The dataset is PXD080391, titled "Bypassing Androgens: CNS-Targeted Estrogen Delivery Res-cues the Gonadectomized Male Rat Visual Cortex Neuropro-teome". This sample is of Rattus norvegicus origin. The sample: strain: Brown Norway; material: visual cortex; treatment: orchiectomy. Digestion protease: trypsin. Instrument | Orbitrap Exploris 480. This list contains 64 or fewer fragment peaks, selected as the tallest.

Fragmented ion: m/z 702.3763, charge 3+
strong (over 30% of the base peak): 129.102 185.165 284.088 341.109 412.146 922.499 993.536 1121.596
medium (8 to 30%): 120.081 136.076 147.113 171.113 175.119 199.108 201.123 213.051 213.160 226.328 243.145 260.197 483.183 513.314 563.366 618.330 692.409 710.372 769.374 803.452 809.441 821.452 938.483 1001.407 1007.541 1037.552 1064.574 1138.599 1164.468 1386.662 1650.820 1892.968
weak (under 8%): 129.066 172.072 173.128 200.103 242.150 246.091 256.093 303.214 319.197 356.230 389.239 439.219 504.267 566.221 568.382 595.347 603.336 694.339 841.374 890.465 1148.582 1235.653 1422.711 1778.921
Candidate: IVNKIDGDKDGFVTVDELK [near certain, 99%]
Theoretical neutral mass: 2104.1052 Da; Precursor error: +0.9 ppm; Matched intensity: 23%; Cleavages seen: 12 of 18; Observed mass: 2104.107 Da; Residues the ladder does not order: I1-V2, G7-D10, G11-F12, V13-T14
Peak labels:
120.081 immonium F
129.102 y1-H2O
147.113 y1
185.165 a2
213.160 b2
260.197 y2
356.230 internal NKI
389.239 y3
504.267 y4
568.382 b5
603.336 y5
769.374 y14 2+
803.452 y7
1007.541 y9
1422.711 y13
1650.820 y15
1778.921 y16
1892.968 y17